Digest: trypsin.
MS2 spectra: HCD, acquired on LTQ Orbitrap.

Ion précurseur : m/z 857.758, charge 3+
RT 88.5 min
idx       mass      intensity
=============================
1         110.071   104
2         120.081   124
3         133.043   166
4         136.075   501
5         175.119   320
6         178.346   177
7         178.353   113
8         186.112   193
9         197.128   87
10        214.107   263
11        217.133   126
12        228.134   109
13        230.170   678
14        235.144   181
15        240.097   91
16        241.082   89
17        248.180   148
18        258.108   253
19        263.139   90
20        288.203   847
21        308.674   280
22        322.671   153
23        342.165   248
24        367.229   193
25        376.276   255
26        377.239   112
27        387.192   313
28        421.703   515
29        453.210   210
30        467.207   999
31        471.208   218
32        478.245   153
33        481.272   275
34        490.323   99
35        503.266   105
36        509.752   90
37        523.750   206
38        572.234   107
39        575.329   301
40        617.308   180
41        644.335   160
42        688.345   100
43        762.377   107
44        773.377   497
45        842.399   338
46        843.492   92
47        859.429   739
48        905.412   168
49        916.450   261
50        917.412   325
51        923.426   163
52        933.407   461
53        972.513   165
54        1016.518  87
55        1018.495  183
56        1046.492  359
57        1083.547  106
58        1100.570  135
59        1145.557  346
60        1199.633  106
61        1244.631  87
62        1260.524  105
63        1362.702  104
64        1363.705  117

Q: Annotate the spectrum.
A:
175.119	y1
288.203	y2
923.426	y7
367.229	b1
481.272	b2
644.335	b3
322.671	b3^2
773.377	b4
387.192	b4^2
933.407	b5
467.207	b5^2
1046.492	b6
523.750	b6^2
1145.557	b7
762.377	y6-CH4SO
859.429	y7-CH4SO
905.412	y7-H2O
453.210	y7-H2O^2
972.513	y8-CH4SO
1018.495	y8-H2O
509.752	y8-H2O^2
1100.570	y9-CH4SO
1199.633	y10-CH4SO
1362.702	y11-CH4SO
228.134	internal VQ
235.144	internal VY-CO
263.139	internal VY
110.071	immonium H
120.081	immonium F
133.043	immonium C(cam)
136.075	immonium Y
230.170	whole tag
1363.705	y11-CH4SO M+1

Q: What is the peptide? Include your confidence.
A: [+229.1629]-HNYEC[+57.0215]LVYVQLPFM[+15.9949]EDLR
Estimated confidence: 99%

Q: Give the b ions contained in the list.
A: b1, b2, b3, b4, b5, b6 and b7.